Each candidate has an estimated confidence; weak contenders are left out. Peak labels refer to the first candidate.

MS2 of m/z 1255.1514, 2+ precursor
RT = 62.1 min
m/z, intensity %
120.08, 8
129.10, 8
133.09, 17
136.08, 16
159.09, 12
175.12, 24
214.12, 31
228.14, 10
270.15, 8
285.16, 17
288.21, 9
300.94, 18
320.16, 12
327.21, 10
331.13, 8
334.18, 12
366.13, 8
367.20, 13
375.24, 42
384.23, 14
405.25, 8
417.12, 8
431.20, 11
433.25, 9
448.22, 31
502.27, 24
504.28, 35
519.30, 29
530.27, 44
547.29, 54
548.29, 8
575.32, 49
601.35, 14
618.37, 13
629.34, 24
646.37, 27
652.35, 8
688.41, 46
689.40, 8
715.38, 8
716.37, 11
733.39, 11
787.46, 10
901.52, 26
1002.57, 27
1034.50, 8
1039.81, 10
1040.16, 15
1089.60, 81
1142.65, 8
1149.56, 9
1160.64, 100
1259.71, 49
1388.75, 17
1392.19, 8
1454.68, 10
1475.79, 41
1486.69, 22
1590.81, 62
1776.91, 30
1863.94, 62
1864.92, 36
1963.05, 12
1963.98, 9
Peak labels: 1160.64 -> y11 | 1089.60 -> y10 | 1590.81 -> y15 | 1863.94 -> y17 | 547.29 -> b5 | 575.32 -> y5 | 1259.71 -> y12 | 688.41 -> y6 | 530.27 -> b5-NH3 | 375.24 -> y3 | 1475.79 -> y14 | 504.28 -> y4 | 448.22 -> NLGY internal | 214.12 -> b2 | 1776.91 -> y16 | 519.30 -> a5 | 646.37 -> b6 | 1002.57 -> y9 | 901.52 -> y8 | 629.34 -> b6-NH3 | 175.12 -> y1 | 285.16 -> NLG internal | 1388.75 -> y13 | 136.08 -> imm Y | 384.23 -> b4 | 367.20 -> b4-NH3 | 320.16 -> GYV internal | 334.18 -> LGY internal | 159.09 -> imm W | 733.39 -> b7 | 716.37 -> b7-NH3 | 228.14 -> NL internal | 327.21 -> b3 | 433.25 -> LGYV internal | 288.21 -> y2 | 1034.50 -> b9
Sequences that fit:
1. VNLGYVSWDSEVASTNVLAESLR: 99%
Formula: C110H173N29O38 | Observed mass: 2508.288 Da | Residues whose order the peaks leave open: V1-N2, N16-V17

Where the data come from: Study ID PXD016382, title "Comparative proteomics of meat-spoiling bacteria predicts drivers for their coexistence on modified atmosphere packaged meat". Experimental condition: material: bacterial cells; medium: meat simulation medium; time: exponential growth phase. Protein digestion was performed with trypsin. MS2 spectra: HCD, acquired on Q Exactive HF-X.